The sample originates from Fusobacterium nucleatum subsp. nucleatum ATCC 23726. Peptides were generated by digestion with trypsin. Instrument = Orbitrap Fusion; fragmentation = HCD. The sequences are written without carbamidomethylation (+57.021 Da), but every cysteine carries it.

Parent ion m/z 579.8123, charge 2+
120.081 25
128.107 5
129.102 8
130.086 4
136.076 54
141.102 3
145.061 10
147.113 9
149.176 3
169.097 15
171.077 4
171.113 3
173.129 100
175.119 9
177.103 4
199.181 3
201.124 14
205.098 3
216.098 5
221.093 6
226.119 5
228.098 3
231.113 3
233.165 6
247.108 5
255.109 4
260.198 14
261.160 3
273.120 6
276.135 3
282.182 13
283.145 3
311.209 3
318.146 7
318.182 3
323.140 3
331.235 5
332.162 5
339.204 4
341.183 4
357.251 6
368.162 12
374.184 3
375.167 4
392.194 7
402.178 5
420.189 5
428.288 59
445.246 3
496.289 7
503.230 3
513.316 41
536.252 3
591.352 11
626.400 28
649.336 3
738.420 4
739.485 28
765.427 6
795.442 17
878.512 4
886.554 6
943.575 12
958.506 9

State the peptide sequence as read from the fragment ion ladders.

The precursor m/z of 579.8123 at charge 2+ translates to a neutral mass of 1157.610 Da.

y ladder (C-terminus first), start = water + proton (19.018):
y1 147.113: +128.095 = K
y2 260.198: +113.085 = L/I
y3 331.235: +71.037 = A
y4 428.288: +97.053 = P
y5 591.352: +163.064 = Y
y6 738.420: +147.068 = F
y7 795.442: +57.022 = G
y8 958.506: +163.064 = Y
Delta mass, final y ion to intact peptide (MH+): 200.11 = a gap consistent with L/I + S, or T + V

From these steps alone: <gap 200.11>YGFYPALK. Each L may be isoleucine.

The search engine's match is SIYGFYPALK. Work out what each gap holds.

Gap 200.11 -> SI (200.116)
The peptide's calculated mass is 1157.612 Da.

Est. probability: 0.99
What each peak is: 147.113: y1, 260.198: y2, 331.235: y3, 428.288: y4, 591.352: y5, 738.420: y6, 795.442: y7, 958.506: y8, 201.124: b2, 129.102: y1-H2O, 130.086: y1-NH3, 173.129: a2, 141.102: int(PA-CO), 169.097: int(PA), 177.103: int(GF-CO), 205.098: int(GF), 221.093: int(YG), 282.182: int(PAL), 332.162: int(YPA), 368.162: int(YGF), 445.246: int(YPAL), 120.081: imm(F), 136.076: imm(Y)